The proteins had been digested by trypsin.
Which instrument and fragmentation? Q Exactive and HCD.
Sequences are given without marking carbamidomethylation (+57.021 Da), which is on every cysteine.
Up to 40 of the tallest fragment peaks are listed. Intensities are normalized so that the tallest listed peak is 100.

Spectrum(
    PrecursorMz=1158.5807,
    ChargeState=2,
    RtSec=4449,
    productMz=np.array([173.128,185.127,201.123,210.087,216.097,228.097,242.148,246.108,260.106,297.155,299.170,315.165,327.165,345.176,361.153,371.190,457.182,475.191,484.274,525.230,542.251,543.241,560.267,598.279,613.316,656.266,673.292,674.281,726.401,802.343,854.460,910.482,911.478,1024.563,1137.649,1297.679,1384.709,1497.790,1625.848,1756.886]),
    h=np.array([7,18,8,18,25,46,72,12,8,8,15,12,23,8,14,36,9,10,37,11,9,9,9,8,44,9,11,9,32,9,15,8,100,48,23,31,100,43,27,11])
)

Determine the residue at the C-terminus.
Arginine, R.

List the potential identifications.
- GSTVNTMQISCLLGQIELEGR(+10) - high

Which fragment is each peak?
[(173.128, "internal TV-28"), (185.127, "y1"), (201.123, "internal TV"), (216.097, "internal NT"), (228.097, "b3-18"), (242.148, "y2"), (246.108, "b3"), (260.106, "internal MQ"), (297.155, "internal TVN-18"), (299.170, "internal LGQ"), (315.165, "internal TVN"), (327.165, "b4-18"), (345.176, "b4"), (361.153, "internal TMQ"), (371.190, "y3"), (484.274, "y4"), (542.251, "b6-18"), (543.241, "b6-17"), (560.267, "b6"), (613.316, "y5"), (673.292, "b7-18"), (674.281, "b7-17"), (726.401, "y6"), (802.343, "b8-17"), (854.460, "y7"), (911.478, "y8"), (1024.563, "y9"), (1137.649, "y10"), (1297.679, "y11"), (1384.709, "y12"), (1497.790, "y13"), (1625.848, "y14"), (1756.886, "y15")]

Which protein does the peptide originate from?
DNA-directed RNA polymerase I subunit RPA1 (POLR1A, O95602), residues 904 to 924.

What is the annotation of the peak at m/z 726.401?
The ion observed at m/z 726.401 is y6. It represents the last 6 residues (IELEGR), charge 1+.

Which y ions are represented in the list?
y1, y2, y3, y4, y5, y6, y7, y8, y9, y10, y11, y12, y13, y14 and y15.